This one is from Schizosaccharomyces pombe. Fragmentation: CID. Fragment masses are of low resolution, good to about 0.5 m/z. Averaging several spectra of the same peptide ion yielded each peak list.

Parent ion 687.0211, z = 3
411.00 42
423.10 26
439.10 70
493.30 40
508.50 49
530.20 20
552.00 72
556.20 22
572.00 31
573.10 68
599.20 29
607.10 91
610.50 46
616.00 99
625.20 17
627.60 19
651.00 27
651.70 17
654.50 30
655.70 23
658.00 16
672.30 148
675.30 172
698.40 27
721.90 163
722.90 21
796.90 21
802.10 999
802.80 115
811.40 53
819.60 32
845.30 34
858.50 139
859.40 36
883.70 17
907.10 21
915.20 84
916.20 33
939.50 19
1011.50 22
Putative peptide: ETLIC(+57.02)VIQSAVHSQASSTK
Confidence: 0.99
Close rivals: -
Elemental formula: C86H147N25O31S | Calculated mass: 2058.0416 Da | Cleavages seen: 11 of 18 | From protein: Probable nucleolar pre-ribosomal-associated protein 2 (urb2, Q09804) | Protein positions: 167-185 | Taxon: Schizosaccharomyces pombe | Residues the ladder does not order: E1-T2, A10-V11, H12-Q14, S16-K19
Peak assignments: {"493.30": "y5", "508.50": "y10++", "552.00": "y11++", "616.00": "y12++", "672.30": "y13++", "698.40": "b6-H2O", "721.90": "y14++", "802.10": "y15++", "811.40": "b7-H2O", "819.60": "b15++", "845.30": "y8", "858.50": "y16++", "915.20": "y17++"}